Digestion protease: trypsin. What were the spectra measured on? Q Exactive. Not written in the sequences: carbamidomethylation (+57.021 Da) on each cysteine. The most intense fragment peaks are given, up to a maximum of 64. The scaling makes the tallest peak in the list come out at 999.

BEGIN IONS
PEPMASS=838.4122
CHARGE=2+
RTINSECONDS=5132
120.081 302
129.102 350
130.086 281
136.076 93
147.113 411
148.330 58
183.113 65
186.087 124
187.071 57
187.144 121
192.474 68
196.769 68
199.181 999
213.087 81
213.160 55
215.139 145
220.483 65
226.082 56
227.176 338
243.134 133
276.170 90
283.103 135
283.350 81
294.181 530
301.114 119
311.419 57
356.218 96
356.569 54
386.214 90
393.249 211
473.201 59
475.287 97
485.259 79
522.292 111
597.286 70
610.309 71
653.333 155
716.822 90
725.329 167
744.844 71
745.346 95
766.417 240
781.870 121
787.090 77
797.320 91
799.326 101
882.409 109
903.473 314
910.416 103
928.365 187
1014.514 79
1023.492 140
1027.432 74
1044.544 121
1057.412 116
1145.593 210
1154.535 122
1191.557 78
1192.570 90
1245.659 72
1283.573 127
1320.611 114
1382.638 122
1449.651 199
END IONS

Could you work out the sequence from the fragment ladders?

Precursor: m/z 838.4122; charge: 2+; neutral mass: 1674.810 Da.

From a start of water plus a proton (19.018), the y ions read from the C-terminal end:
y1 147.113: +128.095 = K
y2 294.181: +147.068 = F
y3 393.249: +99.068 = V
y4 522.292: +129.043 = E
y5 653.333: +131.041 = M
y6 766.417: +113.084 = L/I
y7 903.473: +137.056 = H
y9 1191.557: +288.084 = a gap (could be C(+57.02) + Q, in either order)
y10 1320.611: +129.054 = E
y11 1449.651: +129.040 = E
Gap from the last y ion to MH+: 226.17 = a mass that would fit L/I + L/I

Here is the b series, read from the N-terminus and starting from a proton (1.007):
b2 227.176: +226.169 = a mass that would fit L/I + L/I
b3 356.218: +129.042 = E
b4 485.259: +129.041 = E
b? 910.416: +425.157 = a gap, left open
b? 1023.492: +113.076 = L/I
b? 1154.535: +131.043 = M
b? 1283.573: +129.038 = E
b? 1382.638: +99.065 = V
(MH+ - H2O) less the final b ion: 275.17 = a gap (could be F + K, in either order)

Partial sequence: [226.169 Da]EE[288.084 Da]HLMEVFK. Mass does not tell L from I, so L stands for either.

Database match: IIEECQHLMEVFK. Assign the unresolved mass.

II accounts for the 226.169 gap (calc. 226.168).
C(cam)Q accounts for the 288.084 gap (calc. 288.089).
The whole peptide comes to 1674.811 Da, against 1674.810 measured.

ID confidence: 0.99
Peak assignments: 147.113 y1, 294.181 y2, 393.249 y3, 522.292 y4, 653.333 y5, 766.417 y6, 903.473 y7, 1191.557 y9, 1320.611 y10, 1449.651 y11, 725.329 y11²⁺, 781.870 y12²⁺, 227.176 b2, 356.218 b3, 485.259 b4, 910.416 b7, 1023.492 b8, 1154.535 b9, 1283.573 b10, 1382.638 b11, 129.102 y1-H2O, 130.086 y1-NH3, 276.170 y2-H2O, 1014.514 y8-NH3, 716.822 y11-NH3²⁺, 199.181 a2, 882.409 a7, 215.139 IE-CO internal, 243.134 IE internal, 120.081 F immonium, 1192.570 y9 iso1